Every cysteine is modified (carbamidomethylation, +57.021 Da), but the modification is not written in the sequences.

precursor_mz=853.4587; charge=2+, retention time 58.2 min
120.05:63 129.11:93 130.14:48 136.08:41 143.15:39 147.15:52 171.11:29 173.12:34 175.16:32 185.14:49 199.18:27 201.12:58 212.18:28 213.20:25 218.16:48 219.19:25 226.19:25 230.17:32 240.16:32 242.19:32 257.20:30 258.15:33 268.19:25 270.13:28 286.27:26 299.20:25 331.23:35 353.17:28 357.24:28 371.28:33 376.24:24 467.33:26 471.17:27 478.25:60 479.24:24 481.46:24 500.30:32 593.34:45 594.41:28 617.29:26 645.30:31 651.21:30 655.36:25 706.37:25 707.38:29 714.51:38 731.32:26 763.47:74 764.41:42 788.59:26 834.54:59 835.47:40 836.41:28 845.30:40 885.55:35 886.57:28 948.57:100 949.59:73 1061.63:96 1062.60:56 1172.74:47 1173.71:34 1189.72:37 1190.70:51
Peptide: LSSTQQLNAGIDFLAK (prob. 0.99)
PTMs: none; Monoisotopic mass: 1704.9046 Da; Mass error: -1.1 ppm; Protein match: glutamine--tRNA ligase (A0A913YMV0); Protein's organism: Exaiptasia diaphana; Observed mass: 1704.903 Da; Order not fixed by the main ion series: L1-S2, S3-Q5
Peak identities:
- immonium F, 120.05
- y1-18, 129.11
- y1, 147.15
- a2, 173.12
- b2, 201.12
- y2, 218.16
- b3-18, 270.13
- y3, 331.23
- b4-18, 371.28
- y4, 478.25
- y4+i, 479.24
- b5-17, 500.30
- y5, 593.34
- a6, 617.29
- b6, 645.30
- y6, 706.37
- y7, 763.47
- y7+i, 764.41
- y8, 834.54
- y8+i, 835.47
- y9, 948.57
- y9+i, 949.59
- y10, 1061.63
- y10+i, 1062.60
- y11, 1189.72

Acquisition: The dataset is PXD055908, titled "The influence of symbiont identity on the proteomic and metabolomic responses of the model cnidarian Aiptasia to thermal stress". The sample under study is from Exaiptasia diaphana. The peptides result from digestion with trypsin. Tandem mass spectra were obtained on Orbitrap Fusion Lumos by means of HCD fragmentation. Expect fragment mass errors of up to 0.5 m/z.